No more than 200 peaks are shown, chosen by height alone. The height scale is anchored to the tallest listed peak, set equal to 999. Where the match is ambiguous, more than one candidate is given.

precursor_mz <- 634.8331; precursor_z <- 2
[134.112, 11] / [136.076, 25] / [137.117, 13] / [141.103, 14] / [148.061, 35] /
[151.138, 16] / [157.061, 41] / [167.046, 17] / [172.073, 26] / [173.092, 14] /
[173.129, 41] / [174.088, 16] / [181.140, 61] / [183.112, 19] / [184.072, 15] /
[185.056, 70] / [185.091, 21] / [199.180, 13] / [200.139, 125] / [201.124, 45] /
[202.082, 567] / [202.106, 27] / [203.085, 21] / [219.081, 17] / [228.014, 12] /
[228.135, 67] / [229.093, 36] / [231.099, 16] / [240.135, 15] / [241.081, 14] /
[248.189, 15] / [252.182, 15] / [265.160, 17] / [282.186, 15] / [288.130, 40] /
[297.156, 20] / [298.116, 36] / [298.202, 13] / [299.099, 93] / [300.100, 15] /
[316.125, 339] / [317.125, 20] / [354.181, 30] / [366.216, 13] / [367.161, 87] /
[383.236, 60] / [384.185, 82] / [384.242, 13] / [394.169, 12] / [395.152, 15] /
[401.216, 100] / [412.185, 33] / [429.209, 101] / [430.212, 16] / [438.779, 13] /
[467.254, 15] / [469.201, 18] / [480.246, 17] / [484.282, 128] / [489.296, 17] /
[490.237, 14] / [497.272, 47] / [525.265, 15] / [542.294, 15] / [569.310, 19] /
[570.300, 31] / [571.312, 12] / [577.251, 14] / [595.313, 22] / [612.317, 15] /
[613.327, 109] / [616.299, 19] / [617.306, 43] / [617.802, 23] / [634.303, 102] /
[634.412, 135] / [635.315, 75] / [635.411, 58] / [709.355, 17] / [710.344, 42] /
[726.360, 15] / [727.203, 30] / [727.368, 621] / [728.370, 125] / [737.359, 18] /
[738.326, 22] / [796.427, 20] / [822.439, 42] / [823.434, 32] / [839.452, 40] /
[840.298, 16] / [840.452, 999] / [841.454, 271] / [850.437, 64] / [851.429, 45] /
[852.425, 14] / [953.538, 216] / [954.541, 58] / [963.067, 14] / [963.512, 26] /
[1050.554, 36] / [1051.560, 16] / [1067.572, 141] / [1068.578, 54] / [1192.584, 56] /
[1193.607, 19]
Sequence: SNNIINETTTR(+6.02)
How sure: 99%
PTMs: a heavy SILAC label on R11; Formula: C44[13C]6H87N17O21; Calculated monoisotopic mass: 1267.6464 Da; Precursor mass error: +4.2 ppm; Intensity explained: 72%; Bond coverage: 9 of 10; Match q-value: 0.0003; Organism: Homo sapiens; Neutral mass: 1267.652 Da
Peak labels: y7 840.452, y6 727.368, b2 202.082, b3 316.125, y7 iso1 841.454, y8 953.538, y9 1067.572, y4 484.282, internal NI-28 200.139, y6 iso1 728.370, y5 613.327, b4 429.209, a4 401.216, b3-17 299.099, b2-17 185.056, internal NI 228.135, y1 181.140, y3 383.236, y8 iso1 954.541, y9 iso1 1068.578, y6-17 710.344, y7-18 822.439, a3 288.130, internal NN 229.093, y9-17 1050.554, b3-18 298.116, b4-17 412.185, y5-18 595.313, b2 iso1 203.085, y6-18 709.355, y2-17 265.160, y9-17 iso1 1051.560, a2 174.088, b4 iso1 430.212, internal ET 231.099, b5-17 525.265, y4-17 467.254, b5 542.294, b2-18 184.072, b3-17 iso1 300.100, y2 282.186, y3 iso1 384.242

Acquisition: Origin (species): Homo sapiens. SILAC HAP1 lysates (RIPA, 500 mM NaCl, sonication) pooled 1:1:1, acetone precipitated, trypsin digested; diGly antibody or TiO2 enrichment, SCX fractionation, StageTips; nanoLC C18 55 cm, DDA top15 HCD on Orbitrap. Recorded for this sample: strain: HAP1; material: cells; dose: 5 µM; time: 4 hours; extract: diGly (ubiquitin remnant) peptide enrichment. Protease used: trypsin. The instrument in this experiment was Q Exactive Plus; ions were fragmented by HCD.